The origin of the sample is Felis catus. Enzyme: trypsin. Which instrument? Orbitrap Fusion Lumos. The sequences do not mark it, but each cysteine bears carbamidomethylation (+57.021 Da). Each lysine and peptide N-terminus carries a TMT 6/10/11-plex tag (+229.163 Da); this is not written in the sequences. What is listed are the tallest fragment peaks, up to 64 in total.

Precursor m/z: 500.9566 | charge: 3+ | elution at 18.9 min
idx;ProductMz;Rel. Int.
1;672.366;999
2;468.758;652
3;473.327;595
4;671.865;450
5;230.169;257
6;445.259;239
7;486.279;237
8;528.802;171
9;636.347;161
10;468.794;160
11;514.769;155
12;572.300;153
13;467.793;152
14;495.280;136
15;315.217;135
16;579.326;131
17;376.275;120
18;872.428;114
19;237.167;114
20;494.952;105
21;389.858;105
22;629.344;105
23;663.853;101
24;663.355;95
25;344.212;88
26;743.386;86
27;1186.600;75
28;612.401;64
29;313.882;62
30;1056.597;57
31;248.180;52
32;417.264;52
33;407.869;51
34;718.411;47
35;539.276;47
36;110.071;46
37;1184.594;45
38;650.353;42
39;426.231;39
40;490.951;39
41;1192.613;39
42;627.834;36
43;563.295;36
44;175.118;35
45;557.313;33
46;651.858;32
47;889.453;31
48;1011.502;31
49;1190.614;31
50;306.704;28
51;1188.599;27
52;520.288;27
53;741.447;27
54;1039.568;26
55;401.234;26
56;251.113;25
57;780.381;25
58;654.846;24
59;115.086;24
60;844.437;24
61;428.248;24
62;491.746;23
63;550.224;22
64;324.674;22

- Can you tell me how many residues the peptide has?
  9 residues in total.

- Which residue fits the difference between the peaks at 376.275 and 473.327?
  Spacing 97.052 -> proline (P), residue mass 97.053.

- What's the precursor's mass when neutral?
  1499.848 Da [(m/z − 1.00728) × 3].

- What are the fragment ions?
  - 376.275: y(1)
- 473.327: y(2)
- 237.167: y(2)²⁺
- 315.217: y(3)²⁺
- 1056.597: y(7)
- 528.802: y(7)²⁺
- 579.326: y(8)²⁺
- 344.212: b(1)
- 445.259: b(2)
- 629.344: b(4)
- 743.386: b(5)
- 872.428: b(6)
- 514.769: b(7)²⁺
- 563.295: b(8)²⁺
- 612.401: y(3)-NH3
- 306.704: y(3)-NH3²⁺
- 741.447: y(4)-NH3
- 428.248: y(5)-NH3²⁺
- 1039.568: y(7)-NH3
- 520.288: y(7)-NH3²⁺
- 1011.502: b(7)-NH3
- 417.264: a(2)
- 844.437: a(6)
- 494.952: parent-H2O³⁺
- 495.280: parent-NH3³⁺
- 230.169: whole tag

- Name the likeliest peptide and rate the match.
  NTPSNERPK, probability 99%

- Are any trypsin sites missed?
  No site was missed.

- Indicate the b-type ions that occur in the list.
  b1, b2, b4, b5, b6, b7 and b8.

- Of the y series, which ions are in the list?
  y1, y2, y3, y7 and y8.

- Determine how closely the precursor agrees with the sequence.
  Error in ppm: +1.2 (calculated m/z 500.9560).